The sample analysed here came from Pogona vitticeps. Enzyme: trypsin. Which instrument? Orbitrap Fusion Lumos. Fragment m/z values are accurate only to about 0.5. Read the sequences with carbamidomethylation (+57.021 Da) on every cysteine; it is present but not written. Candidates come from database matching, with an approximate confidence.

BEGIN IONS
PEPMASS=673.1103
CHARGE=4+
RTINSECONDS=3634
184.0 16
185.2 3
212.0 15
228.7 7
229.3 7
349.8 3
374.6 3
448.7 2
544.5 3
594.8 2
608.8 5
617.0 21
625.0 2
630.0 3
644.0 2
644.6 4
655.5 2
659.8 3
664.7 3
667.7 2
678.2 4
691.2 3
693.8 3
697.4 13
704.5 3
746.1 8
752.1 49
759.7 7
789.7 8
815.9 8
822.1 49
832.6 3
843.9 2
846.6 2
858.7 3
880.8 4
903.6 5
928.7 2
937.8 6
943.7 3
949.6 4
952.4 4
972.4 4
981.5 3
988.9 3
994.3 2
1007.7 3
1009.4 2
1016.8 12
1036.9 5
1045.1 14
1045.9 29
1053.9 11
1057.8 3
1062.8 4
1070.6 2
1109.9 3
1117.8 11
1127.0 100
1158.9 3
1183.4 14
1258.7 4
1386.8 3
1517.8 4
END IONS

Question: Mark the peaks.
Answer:
y11^2	630.0
y12^2	693.8
b7-H2O or y19^3	697.4
y14^2	815.9
y7	832.6
y8	903.6
y18^2	1016.8
y19^2	1045.1
y20-H2O^2	1117.8
y20^2	1127.0
y21^2	1183.4
y11	1258.7
y12	1386.8
y13	1517.8

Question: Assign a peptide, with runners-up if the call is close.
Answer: VQPIYGGTNEIMKELIARDIVSDK (0.99)

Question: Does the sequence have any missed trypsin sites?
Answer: Uncut after K13 and R18; total 2.

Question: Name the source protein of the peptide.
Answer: Long-chain specific acyl-CoA dehydrogenase, mitochondrial (ACADL, A0ABM5ELA1), residues 407 to 430.

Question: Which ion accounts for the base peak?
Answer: Identity of m/z 1127.0: y20^2 - the last 20 residues (YGGTNEIMKELIARDIVSDK), charge 2+.

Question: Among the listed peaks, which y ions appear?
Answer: y7, y8, y11, y12, y13, y14, y18, y19, y20 and y21.